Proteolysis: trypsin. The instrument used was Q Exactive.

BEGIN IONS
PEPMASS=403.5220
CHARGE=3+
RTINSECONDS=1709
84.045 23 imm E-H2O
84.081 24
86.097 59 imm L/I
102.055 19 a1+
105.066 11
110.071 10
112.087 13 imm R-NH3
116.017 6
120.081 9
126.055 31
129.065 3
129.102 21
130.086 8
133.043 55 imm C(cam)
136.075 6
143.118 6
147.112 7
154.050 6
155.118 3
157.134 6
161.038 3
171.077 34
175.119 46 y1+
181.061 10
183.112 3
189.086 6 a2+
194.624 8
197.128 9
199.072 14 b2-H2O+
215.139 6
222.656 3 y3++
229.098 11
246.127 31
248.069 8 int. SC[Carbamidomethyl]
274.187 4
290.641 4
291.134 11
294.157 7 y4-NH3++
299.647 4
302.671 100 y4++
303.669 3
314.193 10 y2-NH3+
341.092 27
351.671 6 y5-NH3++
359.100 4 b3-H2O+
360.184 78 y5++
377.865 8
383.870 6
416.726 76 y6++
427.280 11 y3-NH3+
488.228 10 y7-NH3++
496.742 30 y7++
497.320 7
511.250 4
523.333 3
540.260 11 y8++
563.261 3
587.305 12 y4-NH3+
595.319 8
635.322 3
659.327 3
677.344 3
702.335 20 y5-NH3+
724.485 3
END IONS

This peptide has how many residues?
Residues: 9.

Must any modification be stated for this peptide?
Yes, namely carbamidomethylation on C3 and carbamidomethylation on C6.

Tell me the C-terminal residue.
Arginine (R).

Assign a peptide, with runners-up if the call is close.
{"ESC[Carbamidomethyl]IDC[Carbamidomethyl]LRR": 0.99}

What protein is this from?
Uncharacterized protein (DPMN_027211, A0A9D4RFA4), residues 131 to 139.

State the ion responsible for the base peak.
The signal at m/z 302.671 corresponds to y4++, namely the last 4 residues (CLRR), charge 2+.

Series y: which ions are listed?
y1, y3, y4, y5, y6, y7 and y8.

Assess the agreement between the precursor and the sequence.
Compared with the calculated m/z (403.5219), the error amounts to +0.3 ppm.